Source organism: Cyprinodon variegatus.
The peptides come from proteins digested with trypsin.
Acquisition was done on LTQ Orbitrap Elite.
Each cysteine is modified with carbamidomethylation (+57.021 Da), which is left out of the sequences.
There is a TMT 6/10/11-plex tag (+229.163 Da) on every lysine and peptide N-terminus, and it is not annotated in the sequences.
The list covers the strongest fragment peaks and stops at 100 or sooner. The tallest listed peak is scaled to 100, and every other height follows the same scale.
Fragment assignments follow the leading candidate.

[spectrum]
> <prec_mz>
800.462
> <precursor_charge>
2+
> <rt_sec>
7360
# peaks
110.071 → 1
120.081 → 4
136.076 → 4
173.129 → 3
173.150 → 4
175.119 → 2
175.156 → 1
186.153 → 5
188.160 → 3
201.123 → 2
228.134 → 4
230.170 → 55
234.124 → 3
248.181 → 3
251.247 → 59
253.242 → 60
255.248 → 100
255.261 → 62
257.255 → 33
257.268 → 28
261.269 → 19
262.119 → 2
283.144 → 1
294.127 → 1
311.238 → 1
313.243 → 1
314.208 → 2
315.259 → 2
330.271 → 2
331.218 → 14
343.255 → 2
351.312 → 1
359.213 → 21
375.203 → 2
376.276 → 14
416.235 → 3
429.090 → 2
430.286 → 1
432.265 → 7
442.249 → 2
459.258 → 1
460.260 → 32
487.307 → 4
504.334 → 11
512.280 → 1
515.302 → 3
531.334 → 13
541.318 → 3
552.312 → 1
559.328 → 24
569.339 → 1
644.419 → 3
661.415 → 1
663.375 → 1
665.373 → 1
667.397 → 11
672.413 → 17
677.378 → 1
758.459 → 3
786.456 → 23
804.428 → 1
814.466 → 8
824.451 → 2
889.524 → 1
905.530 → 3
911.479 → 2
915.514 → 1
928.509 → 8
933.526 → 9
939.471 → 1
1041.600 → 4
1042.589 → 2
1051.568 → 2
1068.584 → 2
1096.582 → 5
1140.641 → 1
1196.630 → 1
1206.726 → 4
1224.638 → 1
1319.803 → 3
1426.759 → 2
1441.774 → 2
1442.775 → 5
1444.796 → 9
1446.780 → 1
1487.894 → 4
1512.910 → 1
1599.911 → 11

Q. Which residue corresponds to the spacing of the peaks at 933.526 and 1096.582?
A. The distance between the peaks is 163.056, which fits the residue mass of tyrosine (Y), 163.063.

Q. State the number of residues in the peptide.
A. Residue count: 9.

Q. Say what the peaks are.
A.
m/z 376.28: y1
m/z 504.33: y2
m/z 667.40: y3
m/z 814.47: y4
m/z 928.51: y5
m/z 1041.60: y6
m/z 359.21: b1
m/z 460.26: b2
m/z 559.33: b3
m/z 672.41: b4
m/z 786.46: b5
m/z 933.53: b6
m/z 1096.58: b7
m/z 1224.64: b8
m/z 487.31: y2-NH3
m/z 911.48: y5-NH3
m/z 442.25: b2-H2O
m/z 541.32: b3-H2O
m/z 915.51: b6-H2O
m/z 331.22: a1
m/z 432.27: a2
m/z 531.33: a3
m/z 644.42: a4
m/z 758.46: a5
m/z 905.53: a6
m/z 1599.91: precursor
m/z 314.21: int(TVL)
m/z 375.20: int(LNF)
m/z 120.08: immonium F
m/z 136.08: immonium Y
m/z 230.17: tag ion

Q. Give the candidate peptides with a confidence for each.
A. ETVLNFYQK 99%

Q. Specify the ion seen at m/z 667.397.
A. What appears at m/z 667.397 is y3, namely the last 3 residues (YQK), charge 1+.

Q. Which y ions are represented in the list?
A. y1, y2, y3, y4, y5 and y6.

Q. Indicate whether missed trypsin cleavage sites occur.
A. No missed sites.

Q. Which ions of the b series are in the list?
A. b1, b2, b3, b4, b5, b6, b7 and b8.